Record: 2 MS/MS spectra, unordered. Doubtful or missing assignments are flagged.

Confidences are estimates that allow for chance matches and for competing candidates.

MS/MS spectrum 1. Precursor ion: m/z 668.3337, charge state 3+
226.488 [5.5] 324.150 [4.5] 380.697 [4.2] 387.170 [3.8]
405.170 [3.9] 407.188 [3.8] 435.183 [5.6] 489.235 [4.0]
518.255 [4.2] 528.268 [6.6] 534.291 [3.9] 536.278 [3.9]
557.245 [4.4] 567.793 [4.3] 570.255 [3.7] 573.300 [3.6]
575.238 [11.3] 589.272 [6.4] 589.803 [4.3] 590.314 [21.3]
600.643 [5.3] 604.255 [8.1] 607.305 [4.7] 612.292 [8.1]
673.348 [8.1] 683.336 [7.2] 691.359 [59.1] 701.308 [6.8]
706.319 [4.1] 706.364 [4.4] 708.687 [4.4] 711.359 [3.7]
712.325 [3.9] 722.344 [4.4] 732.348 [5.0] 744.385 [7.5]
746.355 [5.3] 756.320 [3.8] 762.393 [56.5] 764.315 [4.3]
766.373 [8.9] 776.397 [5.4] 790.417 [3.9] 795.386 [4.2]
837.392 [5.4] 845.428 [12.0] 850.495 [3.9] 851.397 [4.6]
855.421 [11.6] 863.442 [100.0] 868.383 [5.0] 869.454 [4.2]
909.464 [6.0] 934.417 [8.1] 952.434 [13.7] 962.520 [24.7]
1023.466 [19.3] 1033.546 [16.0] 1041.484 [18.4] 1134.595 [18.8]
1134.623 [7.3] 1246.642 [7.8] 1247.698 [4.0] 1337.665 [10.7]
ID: GEFTGTYITAVTATSNEIK (0.99)
Backbone bonds with an ion: 9 of 18
From protein: Avidin (AVD, P02701)
Residues the ladder does not order: G1-T4, G5-Y7, S15-K19
Peak identities: {"407.188": "a4", "435.183": "b4", "567.793": "y11^2+", "575.238": "b6-18", "590.314": "y5", "673.348": "y6-18", "691.359": "y6", "744.385": "y7-18", "756.320": "b7", "762.393": "y7", "776.397": "y15-17^2+", "845.428": "y8-18", "851.397": "b8-18", "863.442": "y8", "952.434": "b9-18", "962.520": "y9", "1023.466": "b10-18", "1033.546": "y10", "1041.484": "b10", "1134.595": "y11", "1247.698": "y12"}

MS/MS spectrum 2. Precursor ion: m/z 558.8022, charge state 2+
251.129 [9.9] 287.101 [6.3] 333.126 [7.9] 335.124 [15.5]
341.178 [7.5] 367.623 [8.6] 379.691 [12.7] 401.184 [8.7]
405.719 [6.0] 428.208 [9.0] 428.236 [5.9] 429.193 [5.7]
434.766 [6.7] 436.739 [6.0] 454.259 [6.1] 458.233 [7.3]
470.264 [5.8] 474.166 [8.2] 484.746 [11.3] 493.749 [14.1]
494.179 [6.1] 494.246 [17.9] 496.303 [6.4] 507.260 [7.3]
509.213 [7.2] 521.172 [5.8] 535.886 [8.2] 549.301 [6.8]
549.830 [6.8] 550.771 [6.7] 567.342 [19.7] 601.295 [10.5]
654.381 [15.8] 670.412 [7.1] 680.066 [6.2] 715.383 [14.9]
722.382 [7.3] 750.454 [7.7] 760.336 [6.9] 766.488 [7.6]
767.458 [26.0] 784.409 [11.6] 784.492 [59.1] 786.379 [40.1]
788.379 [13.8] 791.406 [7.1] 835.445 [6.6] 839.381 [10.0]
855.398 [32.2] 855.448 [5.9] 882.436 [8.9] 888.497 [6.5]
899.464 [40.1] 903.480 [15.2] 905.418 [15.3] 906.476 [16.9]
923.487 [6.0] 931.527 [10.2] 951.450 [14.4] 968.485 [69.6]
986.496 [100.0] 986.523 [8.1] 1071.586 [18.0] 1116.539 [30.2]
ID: unidentified

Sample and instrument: This one is from Homo sapiens. Protease: trypsin. Acquisition: CID on timsTOF Pro.